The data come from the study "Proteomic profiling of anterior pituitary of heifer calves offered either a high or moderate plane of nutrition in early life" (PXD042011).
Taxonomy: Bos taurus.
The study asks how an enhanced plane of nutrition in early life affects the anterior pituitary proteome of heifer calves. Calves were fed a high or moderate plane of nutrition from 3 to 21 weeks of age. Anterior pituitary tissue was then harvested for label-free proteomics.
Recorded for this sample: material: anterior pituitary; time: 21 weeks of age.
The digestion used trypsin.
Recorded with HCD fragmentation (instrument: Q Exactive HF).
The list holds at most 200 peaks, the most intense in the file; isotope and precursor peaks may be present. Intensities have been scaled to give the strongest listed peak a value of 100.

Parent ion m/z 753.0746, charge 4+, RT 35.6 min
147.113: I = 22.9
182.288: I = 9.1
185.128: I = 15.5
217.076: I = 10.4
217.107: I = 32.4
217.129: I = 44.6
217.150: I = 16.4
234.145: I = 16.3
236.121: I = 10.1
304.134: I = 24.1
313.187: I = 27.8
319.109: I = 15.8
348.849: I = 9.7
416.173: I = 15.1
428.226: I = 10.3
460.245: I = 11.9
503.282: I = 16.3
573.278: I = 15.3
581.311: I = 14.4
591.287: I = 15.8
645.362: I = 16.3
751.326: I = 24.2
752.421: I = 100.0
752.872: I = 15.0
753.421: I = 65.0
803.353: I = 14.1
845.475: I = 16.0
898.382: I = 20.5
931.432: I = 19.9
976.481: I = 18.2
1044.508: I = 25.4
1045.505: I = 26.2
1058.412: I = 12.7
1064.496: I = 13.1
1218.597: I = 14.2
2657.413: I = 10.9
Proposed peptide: C(cam)RPGAFNLQPHNPAGC(cam)SSC(cam)FC(cam)YGHSK (fairly confident, 90%)
PTMs: carbamidomethylation on C1, carbamidomethylation on C16, carbamidomethylation on C19 and carbamidomethylation on C21 | Theoretical neutral mass: 3008.2687 Da | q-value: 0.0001 | Protein: Laminin subunit gamma 3 (LAMC3, F1N0T1) | Position in protein: 463-488 | Order taken from the database: C1-N7, L8-Q9, P10-S18, G23-H24
Assigned peaks: y_1 (147.113) | y_2 (234.145) | y_4 (428.226) | y_5-H2O (573.278) | y_5 (591.287) | y_6 (751.326) | b_7 (803.353) | y_7 (898.382) | b_9 (1044.508) | b_9 isotope (1045.505) | y_8 (1058.412)